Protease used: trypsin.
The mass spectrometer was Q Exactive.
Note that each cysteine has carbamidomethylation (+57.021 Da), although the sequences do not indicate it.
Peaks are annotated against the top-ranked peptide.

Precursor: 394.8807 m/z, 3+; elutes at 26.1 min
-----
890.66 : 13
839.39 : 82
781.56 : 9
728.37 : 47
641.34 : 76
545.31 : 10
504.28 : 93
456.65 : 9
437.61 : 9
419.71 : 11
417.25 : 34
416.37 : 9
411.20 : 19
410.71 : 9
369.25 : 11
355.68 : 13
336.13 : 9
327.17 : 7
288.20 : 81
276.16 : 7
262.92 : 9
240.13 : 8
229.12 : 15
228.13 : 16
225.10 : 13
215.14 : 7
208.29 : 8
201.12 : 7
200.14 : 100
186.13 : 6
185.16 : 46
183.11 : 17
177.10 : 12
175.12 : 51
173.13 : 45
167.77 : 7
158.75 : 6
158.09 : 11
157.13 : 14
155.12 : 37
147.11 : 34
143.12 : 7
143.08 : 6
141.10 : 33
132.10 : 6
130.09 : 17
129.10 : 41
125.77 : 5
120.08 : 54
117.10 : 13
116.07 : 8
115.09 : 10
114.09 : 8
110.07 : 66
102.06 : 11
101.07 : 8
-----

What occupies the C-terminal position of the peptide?
The residue is arginine (R).

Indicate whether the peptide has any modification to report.
None.

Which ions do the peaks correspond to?
ion	m/z
y1 +R	175.12
y2 +L	288.20
y3 +E	417.25
y4 +S	504.28
y5 +H	641.34
y6 +S	728.37
b2 +NI	228.13
y1-NH3	158.09
y6-H2O^2	355.68
y7-H2O^2	419.71
a2	200.14
int(SH)	225.10
Imm-Q	101.07
Imm-E	102.06
Imm-H	110.07

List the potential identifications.
NIVQSHSELR
Confidence: 99%

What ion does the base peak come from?
m/z 200.14 is due to a2, that is, the first 2 residues (NI), charge 1+, minus CO.

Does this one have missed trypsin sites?
Count: 0.

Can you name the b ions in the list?
b2.